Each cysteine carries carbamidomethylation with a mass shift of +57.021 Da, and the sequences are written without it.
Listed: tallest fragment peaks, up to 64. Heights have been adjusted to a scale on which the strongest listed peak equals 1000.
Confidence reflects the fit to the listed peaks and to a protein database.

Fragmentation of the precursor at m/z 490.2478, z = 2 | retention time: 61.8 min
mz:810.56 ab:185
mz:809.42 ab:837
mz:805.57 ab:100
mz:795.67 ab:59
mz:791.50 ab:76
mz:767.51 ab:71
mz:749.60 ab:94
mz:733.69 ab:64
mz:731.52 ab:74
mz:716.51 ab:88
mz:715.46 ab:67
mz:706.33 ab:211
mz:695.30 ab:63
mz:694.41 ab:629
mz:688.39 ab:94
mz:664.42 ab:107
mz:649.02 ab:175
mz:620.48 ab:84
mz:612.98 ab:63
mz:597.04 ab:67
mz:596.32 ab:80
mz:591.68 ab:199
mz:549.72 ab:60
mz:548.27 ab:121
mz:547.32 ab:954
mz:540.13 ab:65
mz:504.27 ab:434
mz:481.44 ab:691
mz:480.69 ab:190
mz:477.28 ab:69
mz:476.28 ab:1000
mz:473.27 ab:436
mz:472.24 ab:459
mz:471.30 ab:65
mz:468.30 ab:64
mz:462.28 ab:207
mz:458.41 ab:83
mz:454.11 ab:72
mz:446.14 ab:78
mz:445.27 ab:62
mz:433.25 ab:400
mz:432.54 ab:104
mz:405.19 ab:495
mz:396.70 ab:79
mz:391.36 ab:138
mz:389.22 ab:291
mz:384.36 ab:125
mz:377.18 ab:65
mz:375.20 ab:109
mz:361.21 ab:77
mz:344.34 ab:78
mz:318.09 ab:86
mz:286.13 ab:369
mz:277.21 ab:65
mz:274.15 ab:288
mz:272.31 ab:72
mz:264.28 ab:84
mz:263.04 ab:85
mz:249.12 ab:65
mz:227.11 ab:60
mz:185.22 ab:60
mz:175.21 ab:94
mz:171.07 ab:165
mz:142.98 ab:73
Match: GLDFASDVR
Confidence: firm, 99%
Calculated mass: 978.4771 Da; Bond coverage: 7 of 8; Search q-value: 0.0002; From protein: Oxidoreductase, zinc-binding dehydrogenase family (MXAN_4266, Q1D4I2); Protein positions: 220-228; Species: Myxococcus xanthus; Measured neutral mass: 978.481 Da; Stretches of unproven order: G1-L2
Peaks accounted for: 171.07 is b2, 175.21 is y1, 274.15 is y2 or y5 2+, 286.13 is b3, 389.22 is y3, 405.19 is y7 2+, 433.25 is b4, 476.28 is y4, 477.28 is y4 13C, 481.44 is p-H2O 2+, 504.27 is b5, 547.32 is y5, 548.27 is y5 13C, 688.39 is b7-H2O, 694.41 is y6, 695.30 is y6 13C, 706.33 is b7, 809.42 is y7, 810.56 is y7 13C

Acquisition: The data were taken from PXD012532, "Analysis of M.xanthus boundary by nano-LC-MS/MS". Organism of origin: Myxococcus xanthus DK 1622. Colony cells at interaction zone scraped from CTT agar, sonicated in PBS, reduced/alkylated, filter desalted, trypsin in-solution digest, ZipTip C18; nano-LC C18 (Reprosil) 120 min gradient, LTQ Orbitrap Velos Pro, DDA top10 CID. Sample details: strain: DK1622; material: colony cells from interaction zone; medium: CTT agar (1.5%); pairing: wild type with wild type (non-boundary); genotype: wild type. Digest: trypsin. These are CID spectra acquired on LTQ Orbitrap Velos. MS2 resolution: low (0.5 m/z tolerance).